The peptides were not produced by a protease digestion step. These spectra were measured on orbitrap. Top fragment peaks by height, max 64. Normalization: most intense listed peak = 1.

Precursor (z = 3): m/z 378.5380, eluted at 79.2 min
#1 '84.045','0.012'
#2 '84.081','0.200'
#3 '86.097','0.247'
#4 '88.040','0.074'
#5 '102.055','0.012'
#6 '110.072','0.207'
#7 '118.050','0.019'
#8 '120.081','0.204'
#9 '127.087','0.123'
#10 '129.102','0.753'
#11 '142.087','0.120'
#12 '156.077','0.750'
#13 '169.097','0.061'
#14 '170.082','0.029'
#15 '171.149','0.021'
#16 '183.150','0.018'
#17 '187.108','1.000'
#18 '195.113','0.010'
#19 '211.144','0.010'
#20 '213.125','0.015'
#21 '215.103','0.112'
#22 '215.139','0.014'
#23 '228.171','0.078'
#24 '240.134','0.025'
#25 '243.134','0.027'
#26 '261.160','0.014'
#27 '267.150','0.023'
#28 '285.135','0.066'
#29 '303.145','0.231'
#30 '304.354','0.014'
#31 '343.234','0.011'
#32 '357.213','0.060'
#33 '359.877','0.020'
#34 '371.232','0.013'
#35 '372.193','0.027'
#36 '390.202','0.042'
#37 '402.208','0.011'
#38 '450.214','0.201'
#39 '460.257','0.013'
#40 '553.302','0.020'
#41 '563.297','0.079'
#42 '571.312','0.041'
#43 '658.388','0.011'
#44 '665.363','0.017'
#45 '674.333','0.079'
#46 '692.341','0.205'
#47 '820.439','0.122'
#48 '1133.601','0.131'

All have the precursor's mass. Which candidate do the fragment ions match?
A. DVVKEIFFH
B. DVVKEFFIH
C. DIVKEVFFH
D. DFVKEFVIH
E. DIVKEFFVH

Best fit: A
Matched b and y fragment ions: 9 for A, 7 for B, 3 for C, 1 for D and 2 for E.

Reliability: 0.99
Labelled peaks:
187.108  a2
156.077  y1
86.097  immonium L/I
303.145  y2
110.072  immonium H
692.341  y5
120.081  immonium F
450.214  y3
84.081  immonium K-17
1133.601  precursor
820.439  y6
215.103  b2
563.297  y4
674.333  y5-18
228.171  internal-VK
88.040  a1
285.135  y2-18
357.213  internal-VKE
390.202  internal-EIF
571.312  b5
243.134  internal-EI
372.193  internal-EIF-18
553.302  b5-18
213.125  b4-17^2+
261.160  internal-IF
215.139  internal-EI-28
371.232  internal-KEI
460.257  y7^2+
102.055  immonium E
84.045  immonium E-18
402.208  y6-17^2+